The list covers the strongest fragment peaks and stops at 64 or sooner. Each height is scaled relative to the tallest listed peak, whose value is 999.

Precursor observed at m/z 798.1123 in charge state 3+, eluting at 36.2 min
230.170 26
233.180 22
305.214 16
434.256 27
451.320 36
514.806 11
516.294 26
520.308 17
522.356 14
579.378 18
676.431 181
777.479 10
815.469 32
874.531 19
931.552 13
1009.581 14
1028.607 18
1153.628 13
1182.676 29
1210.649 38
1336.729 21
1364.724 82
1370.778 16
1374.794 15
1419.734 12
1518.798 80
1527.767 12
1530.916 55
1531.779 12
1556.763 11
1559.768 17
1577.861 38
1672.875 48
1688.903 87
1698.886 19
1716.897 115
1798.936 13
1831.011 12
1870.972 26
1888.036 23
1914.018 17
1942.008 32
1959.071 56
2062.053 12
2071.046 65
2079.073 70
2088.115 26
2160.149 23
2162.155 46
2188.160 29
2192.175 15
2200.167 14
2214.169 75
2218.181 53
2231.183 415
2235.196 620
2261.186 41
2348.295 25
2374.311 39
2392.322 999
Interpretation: (+304.21)-EAGPRPPGSGPGPGPTPGAK(+304.21)
Chance of being right: 99%
Runners-up: none in contention
Share of listed intensity explained: 53%
Backbone bonds with an ion: 15 of 19
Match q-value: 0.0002
From protein: Protein bassoon (Bsn, O88778)
Residues: 391-410
Precursor neutral mass: 2391.315 Da
Residues the ladder does not order: P4-R5, G8-S9, P11-G12
Explained peaks: 305.214 = cleaved tag | 434.256 = b1 | 451.320 = y1 | 514.806 = y8++ | 522.356 = y2 | 579.378 = y3 | 676.431 = y4 | 777.479 = y5 | 815.469 = b5 | 874.531 = y6 | 931.552 = y7 | 1009.581 = b7 | 1028.607 = y8 | 1153.628 = b9 | 1182.676 = y10 | 1210.649 = b10 | 1336.729 = a12 | 1364.724 = b12 | 1518.798 = b14 | 1577.861 = y15 | 1688.903 = a16 | 1698.886 = b16-H2O | 1716.897 = b16 | 1831.011 = y17 | 1870.972 = b18 | 1888.036 = y18 | 1914.018 = a19 | 1942.008 = b19 | 1959.071 = y19 | 2392.322 = precursor

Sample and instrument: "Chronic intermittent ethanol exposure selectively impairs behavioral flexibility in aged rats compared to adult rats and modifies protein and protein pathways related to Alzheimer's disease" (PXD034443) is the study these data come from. Species: Rattus norvegicus. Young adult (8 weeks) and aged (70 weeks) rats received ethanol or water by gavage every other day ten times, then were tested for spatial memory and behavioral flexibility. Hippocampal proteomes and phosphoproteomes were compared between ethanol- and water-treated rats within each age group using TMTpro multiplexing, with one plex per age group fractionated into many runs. Sample details: material: hippocampus; time: aged (70 weeks old at start); tmt mix: ethanol gavage and water gavage rats; fraction: 1. Digestion enzyme: trypsin. Recorded on Q Exactive HF.